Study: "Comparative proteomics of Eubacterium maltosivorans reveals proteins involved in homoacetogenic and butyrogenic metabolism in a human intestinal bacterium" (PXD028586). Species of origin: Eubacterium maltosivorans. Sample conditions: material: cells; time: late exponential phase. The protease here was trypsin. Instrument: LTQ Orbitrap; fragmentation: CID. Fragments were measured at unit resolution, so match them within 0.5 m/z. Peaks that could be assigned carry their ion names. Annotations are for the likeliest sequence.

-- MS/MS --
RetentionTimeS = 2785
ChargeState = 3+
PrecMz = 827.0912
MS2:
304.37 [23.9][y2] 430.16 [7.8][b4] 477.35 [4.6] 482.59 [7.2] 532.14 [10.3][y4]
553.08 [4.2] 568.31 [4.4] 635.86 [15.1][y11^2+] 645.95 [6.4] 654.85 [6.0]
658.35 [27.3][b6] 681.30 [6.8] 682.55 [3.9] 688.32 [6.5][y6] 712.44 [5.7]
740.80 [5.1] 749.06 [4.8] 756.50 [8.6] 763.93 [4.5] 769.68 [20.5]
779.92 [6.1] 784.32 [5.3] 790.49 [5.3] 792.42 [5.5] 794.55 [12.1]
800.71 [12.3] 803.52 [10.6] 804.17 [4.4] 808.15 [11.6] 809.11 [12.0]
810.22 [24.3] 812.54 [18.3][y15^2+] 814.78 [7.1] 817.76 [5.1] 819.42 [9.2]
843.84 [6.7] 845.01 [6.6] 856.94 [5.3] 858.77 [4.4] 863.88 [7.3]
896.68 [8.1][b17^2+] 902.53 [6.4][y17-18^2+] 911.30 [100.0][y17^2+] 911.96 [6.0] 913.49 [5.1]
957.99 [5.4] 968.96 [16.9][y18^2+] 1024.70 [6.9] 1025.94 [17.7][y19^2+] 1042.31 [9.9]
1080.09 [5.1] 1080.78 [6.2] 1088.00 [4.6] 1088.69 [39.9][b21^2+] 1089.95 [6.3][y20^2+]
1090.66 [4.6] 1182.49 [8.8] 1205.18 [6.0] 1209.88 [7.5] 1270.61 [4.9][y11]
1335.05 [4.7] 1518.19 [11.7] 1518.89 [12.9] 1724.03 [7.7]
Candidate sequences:
#1 ATKELDPTGPAQPIEKN[Deamidated]GVIDER (prob. 98%)
Precursor mass error: -3.4 ppm
Bonds covered: 9 of 22
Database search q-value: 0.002
Organism: Eubacterium maltosivorans
Precursor neutral mass: 2478.252 Da
Stretches of unproven order: A1-K3, P7-T8, G9-Q12, P13-N17, G18-V19, I20-D21, E22-R23